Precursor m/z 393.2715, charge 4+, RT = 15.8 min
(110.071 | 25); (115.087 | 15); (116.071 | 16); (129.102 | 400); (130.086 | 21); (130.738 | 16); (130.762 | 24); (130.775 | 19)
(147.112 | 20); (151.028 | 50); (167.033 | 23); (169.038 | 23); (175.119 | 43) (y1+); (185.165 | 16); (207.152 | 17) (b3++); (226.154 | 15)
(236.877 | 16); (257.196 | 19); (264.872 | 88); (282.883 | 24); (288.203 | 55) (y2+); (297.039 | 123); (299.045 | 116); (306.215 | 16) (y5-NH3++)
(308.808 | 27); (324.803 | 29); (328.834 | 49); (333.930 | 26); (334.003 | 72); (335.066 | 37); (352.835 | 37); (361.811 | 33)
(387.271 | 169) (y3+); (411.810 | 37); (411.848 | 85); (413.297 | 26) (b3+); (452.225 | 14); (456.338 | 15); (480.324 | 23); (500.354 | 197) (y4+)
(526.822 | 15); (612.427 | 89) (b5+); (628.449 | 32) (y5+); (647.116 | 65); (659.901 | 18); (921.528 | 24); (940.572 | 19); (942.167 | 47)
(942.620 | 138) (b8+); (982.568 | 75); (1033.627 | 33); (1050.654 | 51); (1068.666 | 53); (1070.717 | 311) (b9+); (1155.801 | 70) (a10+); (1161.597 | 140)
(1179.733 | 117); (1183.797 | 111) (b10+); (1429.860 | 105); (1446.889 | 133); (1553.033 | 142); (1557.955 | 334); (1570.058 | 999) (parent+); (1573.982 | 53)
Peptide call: RKKAKTTKKIVLR
Chance of being right: 99%
Alternatives: none found
PTMs: none
Precursor error: +0.2 ppm
Share of listed intensity explained: 43%
Cleavages seen: 7 of 12
Order not fixed by the main ion series: R1-K3, A4-K5, T6-K8

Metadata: The sample was prepared from Homo sapiens. Sample details: material: lung tumor tissue; clinical group: non-small cell lung carcinoma; extract: MHC class I immunoprecipitation (W6/32), eluted peptides. Undigested sample; no protease applied. For these measurements the instrument was orbitrap.